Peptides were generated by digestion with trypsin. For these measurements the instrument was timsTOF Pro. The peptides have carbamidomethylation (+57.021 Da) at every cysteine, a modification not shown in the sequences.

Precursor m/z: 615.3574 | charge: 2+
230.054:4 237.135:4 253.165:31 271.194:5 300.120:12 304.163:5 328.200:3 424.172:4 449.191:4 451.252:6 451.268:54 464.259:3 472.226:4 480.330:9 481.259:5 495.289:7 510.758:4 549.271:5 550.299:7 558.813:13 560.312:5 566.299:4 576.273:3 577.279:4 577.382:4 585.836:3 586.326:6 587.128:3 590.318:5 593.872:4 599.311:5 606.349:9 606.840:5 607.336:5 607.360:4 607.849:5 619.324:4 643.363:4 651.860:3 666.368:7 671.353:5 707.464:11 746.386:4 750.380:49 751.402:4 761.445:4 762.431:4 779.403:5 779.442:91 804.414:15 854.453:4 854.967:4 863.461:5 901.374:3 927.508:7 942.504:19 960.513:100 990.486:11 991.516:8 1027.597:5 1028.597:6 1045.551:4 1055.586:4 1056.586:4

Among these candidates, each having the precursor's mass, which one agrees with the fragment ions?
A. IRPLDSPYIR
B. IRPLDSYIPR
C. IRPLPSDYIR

IRPLPSDYIR, labeled C. Count the b and y ions that match: 9 for A, 6 for B and 11 for C.

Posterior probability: 99%
Matched peaks: 960.513 = y8; 779.442 = b7; 451.268 = y3; 750.380 = y6; 253.165 = b2-NH3; 942.504 = b8; 558.813 = y9²⁺; 300.120 = internal PSD; 480.330 = b4; 606.349 = precursor-H2O²⁺; 550.299 = y9-NH3²⁺; 1028.597 = a9 M+1; 863.461 = y7; 549.271 = y4-NH3; 1027.597 = a9; 607.336 = precursor-NH3²⁺ M+1; 606.840 = precursor-NH3²⁺; 566.299 = y4; 1056.586 = b9 M+1; 1055.586 = b9; 577.382 = b5